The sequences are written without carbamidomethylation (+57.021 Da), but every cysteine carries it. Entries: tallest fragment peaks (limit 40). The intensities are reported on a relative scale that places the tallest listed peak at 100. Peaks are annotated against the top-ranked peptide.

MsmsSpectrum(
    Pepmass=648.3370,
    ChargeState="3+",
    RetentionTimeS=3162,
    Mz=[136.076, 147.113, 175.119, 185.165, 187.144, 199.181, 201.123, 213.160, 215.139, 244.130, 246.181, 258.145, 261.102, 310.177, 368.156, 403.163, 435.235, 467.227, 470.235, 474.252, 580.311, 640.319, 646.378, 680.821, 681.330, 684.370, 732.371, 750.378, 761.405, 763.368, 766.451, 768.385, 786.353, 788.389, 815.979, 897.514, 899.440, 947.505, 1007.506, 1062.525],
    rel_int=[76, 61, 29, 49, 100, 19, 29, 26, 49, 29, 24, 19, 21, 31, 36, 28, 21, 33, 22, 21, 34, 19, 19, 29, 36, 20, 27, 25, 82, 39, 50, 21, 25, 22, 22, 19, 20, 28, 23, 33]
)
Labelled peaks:
| m/z | ion |
|---|---|
| 147.113 | y1 +K |
| 646.378 | y5 |
| 761.405 | y6 +D |
| 947.505 | y8 +SV |
| 474.252 | y8(2+) |
| 1062.525 | y9 +D |
| 368.156 | b3 +TEH |
| 467.227 | b4 +V |
| 580.311 | b5 +I |
| 768.385 | b7 +TS |
| 258.145 | y2-18 |
| 750.378 | b7-18 |
| 640.319 | b12-18(2+) |
Peptide call: TEHVITSLDSVDEIKEK
Certainty: 99%
Calculated monoisotopic mass: 1941.9895 Da
Source protein: ATP-dependent RNA helicase (GL50803_006283, A8B6E0)
Residues: 417-433
Measured neutral mass: 1941.989 Da
Order not fixed by the main ion series: T1-H3, T6-S7, S10-V11, E13-E16

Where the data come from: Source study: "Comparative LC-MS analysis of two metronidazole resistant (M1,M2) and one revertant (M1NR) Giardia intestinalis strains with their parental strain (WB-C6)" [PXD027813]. The sample derives from Giardia lamblia ATCC 50803. Sample conditions: material: trophozoite cells; medium: TYI-S-33; strain: WB-C6; genotype: parental, metronidazole sensitive. Digestion enzyme: trypsin. Measured on Q Exactive Plus (HCD).